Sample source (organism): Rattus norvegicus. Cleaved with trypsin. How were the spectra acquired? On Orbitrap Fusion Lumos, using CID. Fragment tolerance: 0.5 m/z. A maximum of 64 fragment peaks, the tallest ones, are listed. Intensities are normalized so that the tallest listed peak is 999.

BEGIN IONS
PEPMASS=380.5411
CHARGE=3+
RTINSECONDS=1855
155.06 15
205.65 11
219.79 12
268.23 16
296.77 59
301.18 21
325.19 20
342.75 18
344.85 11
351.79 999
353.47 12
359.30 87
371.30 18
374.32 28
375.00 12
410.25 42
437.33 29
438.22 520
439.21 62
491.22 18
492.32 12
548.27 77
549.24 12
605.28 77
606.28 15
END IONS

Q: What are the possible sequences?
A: [TMT6plex]-AHPGGGSTAR, probability 0.99

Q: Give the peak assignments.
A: 491.22 = y5, 548.27 = y6, 605.28 = y7, 351.79 = y8 2+, 301.18 = b1, 438.22 = b2, 296.77 = b4 2+, 325.19 = b5 2+, 410.25 = a2, 439.21 = b2 iso1, 549.24 = y6 iso1, 606.28 = y7 iso1

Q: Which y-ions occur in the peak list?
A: y5, y6, y7 and y8.

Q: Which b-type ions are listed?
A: b1, b2, b4 and b5.

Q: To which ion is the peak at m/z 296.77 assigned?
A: Ion b4 2+ is the peak at m/z 296.77: the first 4 residues (AHPG), charge 2+.